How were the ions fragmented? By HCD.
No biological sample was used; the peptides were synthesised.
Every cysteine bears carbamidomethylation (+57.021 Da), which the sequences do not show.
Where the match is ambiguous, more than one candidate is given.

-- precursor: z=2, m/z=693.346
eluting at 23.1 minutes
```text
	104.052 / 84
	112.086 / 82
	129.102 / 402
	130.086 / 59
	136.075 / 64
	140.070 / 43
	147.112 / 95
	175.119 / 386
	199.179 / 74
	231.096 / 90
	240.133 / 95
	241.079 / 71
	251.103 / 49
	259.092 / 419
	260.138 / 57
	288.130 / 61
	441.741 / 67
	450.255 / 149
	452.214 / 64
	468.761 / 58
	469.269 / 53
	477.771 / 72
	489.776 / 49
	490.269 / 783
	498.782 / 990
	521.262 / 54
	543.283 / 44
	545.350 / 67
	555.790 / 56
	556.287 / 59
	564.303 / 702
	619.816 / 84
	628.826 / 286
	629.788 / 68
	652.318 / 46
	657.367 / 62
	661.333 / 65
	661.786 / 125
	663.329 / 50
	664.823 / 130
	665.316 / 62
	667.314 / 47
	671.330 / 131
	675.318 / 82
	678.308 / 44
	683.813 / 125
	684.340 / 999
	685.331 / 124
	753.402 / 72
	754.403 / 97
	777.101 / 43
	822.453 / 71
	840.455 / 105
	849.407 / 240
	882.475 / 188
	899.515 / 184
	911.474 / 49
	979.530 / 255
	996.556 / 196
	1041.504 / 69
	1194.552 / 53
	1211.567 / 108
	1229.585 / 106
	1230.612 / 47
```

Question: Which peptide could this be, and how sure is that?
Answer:
- EEMPPQELTRR, probability 0.99

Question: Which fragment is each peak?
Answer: imm. M (104.052); imm. R-NH3 (112.086); y1 (175.119); a2 (231.096); b2-H2O (241.079); b2 (259.092); y7-NH3^2+ (441.741); y7^2+ (450.255); int. PPQE (452.214); y8-H2O^2+ (489.776); y8-NH3^2+ (490.269); y8^2+ (498.782); y4 (545.350); y9-NH3^2+ (555.790); y9-NH3^2+ 13C (556.287); y9^2+ (564.303); y10-H2O^2+ (619.816); y10^2+ (628.826); y5-NH3 (657.367); prec-H2O^2+ (684.340); y7-NH3 (882.475); y7 (899.515); y8-NH3 (979.530); y8 (996.556); b10-NH3 (1194.552); b10 (1211.567)

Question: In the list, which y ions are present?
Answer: y1, y4, y7, y8, y9 and y10.

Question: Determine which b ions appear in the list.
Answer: b2 and b10.

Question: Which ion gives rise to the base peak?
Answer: Peak at m/z 684.340, assigned prec-H2O^2+: the whole peptide after loss of water.